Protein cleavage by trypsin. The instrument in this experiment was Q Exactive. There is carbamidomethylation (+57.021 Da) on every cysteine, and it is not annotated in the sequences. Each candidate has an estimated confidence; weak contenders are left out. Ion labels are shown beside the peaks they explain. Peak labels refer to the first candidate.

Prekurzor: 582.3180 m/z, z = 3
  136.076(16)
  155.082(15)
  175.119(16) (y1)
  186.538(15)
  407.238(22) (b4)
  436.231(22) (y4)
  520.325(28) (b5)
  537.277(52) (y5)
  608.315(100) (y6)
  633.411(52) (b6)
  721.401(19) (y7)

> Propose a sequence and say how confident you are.
HGVLLIFDEIATGFGR (high, 99%)